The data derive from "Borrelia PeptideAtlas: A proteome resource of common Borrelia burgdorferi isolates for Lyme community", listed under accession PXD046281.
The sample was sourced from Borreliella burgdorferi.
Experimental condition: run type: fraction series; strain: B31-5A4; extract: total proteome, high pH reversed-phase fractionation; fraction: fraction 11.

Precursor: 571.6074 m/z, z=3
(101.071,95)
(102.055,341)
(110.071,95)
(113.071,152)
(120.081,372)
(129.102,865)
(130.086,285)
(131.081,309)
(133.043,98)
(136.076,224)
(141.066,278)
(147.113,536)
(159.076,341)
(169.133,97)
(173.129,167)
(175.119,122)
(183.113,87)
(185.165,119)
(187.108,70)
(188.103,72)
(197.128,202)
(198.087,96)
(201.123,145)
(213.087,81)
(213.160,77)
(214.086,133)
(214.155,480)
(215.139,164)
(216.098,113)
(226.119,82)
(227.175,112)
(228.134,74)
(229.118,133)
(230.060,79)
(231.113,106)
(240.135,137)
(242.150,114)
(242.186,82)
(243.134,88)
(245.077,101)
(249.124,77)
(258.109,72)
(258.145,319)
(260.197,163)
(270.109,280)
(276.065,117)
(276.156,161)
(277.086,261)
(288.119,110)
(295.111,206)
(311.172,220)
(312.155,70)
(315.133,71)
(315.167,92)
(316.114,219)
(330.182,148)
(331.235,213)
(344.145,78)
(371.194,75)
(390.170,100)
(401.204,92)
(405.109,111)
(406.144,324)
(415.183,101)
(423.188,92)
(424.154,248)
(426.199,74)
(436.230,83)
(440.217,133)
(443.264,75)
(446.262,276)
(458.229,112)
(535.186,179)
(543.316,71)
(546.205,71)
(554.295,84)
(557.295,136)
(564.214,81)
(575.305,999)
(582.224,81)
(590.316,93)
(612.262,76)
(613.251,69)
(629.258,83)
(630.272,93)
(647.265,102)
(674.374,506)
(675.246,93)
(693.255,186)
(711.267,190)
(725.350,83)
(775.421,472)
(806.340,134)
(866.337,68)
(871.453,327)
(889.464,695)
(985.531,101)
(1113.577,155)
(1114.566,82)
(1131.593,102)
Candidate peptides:
* GTEFM[+15.9949]EINTVEDAIK	confident
Elemental formula: C73H117N17O28S; Calculated mass: 1711.7975 Da; Cleavages seen: 12 of 14; Residues the ladder does not order: G1-T2, F4-M5
Marked peaks: [(147.11, "y(1)"), (260.20, "y(2)"), (331.24, "y(3)"), (446.26, "y(4)"), (575.31, "y(5)"), (674.37, "y(6)"), (775.42, "y(7)"), (889.46, "y(8)"), (1131.59, "y(10)"), (159.08, "b(2)"), (288.12, "b(3)"), (582.22, "b(5)"), (711.27, "b(6)"), (129.10, "y(1)-H2O"), (130.09, "y(1)-NH3"), (242.19, "y(2)-H2O"), (557.30, "y(5)-H2O"), (871.45, "y(8)-H2O"), (436.23, "y(8)-H2O^2"), (985.53, "y(9)-NH3"), (1113.58, "y(10)-H2O"), (1114.57, "y(10)-NH3"), (141.07, "b(2)-H2O"), (270.11, "b(3)-H2O"), (564.21, "b(5)-H2O"), (647.27, "b(6)-CH4SO"), (693.26, "b(6)-H2O"), (806.34, "b(7)-H2O"), (131.08, "a(2)"), (173.13, "TV-CO internal"), (183.11, "TV-H2O internal"), (188.10, "NT-CO internal"), (198.09, "NT-H2O internal"), (201.12, "TV internal"), (215.14, "EI-CO internal"), (216.10, "NT internal"), (228.13, "IN internal"), (229.12, "VE internal"), (243.13, "EI internal"), (245.08, "ED internal"), (277.09, "M[+15.9949]E internal"), (295.11, "FM[+15.9949] internal"), (315.17, "NTV internal"), (316.11, "EDA internal"), (344.15, "VED internal"), (390.17, "M[+15.9949]EI internal"), (406.14, "EFM[+15.9949]-H2O internal"), (415.18, "VEDA internal"), (424.15, "EFM[+15.9949] internal"), (458.23, "EINT internal"), (102.06, "Imm-E"), (120.08, "Imm-F")]